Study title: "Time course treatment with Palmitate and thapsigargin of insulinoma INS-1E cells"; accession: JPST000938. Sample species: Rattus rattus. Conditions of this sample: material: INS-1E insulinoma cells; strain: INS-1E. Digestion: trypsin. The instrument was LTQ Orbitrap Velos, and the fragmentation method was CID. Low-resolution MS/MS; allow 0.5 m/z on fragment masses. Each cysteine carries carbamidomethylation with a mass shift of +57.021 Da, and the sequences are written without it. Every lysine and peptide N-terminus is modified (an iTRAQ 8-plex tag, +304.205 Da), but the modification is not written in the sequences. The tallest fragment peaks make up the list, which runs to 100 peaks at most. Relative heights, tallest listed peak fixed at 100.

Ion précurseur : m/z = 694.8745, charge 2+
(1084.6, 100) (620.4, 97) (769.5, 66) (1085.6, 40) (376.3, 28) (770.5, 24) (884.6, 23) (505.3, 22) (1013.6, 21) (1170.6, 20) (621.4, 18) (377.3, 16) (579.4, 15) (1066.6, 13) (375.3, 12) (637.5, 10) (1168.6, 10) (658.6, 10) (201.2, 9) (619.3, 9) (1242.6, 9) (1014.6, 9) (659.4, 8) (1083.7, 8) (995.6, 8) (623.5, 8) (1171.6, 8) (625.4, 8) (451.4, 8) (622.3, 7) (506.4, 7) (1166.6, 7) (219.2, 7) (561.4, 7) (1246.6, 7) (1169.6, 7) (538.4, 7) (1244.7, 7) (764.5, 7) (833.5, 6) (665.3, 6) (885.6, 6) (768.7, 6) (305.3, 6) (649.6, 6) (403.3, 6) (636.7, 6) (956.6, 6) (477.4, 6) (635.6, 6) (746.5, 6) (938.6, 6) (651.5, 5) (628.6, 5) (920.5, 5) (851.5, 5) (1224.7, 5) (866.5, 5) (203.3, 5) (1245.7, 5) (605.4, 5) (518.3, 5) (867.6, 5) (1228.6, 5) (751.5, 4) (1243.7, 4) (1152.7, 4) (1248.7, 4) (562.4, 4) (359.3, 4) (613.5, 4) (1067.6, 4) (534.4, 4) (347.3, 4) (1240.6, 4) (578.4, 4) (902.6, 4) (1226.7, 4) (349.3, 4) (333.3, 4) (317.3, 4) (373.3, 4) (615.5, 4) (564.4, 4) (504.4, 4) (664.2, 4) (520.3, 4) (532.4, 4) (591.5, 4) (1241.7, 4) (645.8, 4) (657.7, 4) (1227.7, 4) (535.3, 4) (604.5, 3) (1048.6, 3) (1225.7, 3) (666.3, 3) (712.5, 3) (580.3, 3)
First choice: AEDGSSSK, probability 99%
Formula: C43[13C]14H97N15[15N]2O22
Calculated mass: 1387.7404 Da
Error: -4.3 ppm
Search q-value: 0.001
Fragment assignments: b1 (376.3) | y1 (451.4) | a2 (477.4) | b2 (505.3) | b2 isotope (506.4) | y2 (538.4) | b3 (620.4) | b3 isotope (621.4) | y3 (625.4) | y4 (712.5) | b5-H2O (746.5) | y5-H2O (751.5) | b5 (764.5) | y5 (769.5) | y5 isotope (770.5) | b6-H2O (833.5) | b6 (851.5) | y6-H2O (866.5) | y6 (884.6) | y6 isotope (885.6) | b7-H2O (920.5) | b7 (938.6) | y7-H2O (995.6) | y7 (1013.6) | y7 isotope (1014.6)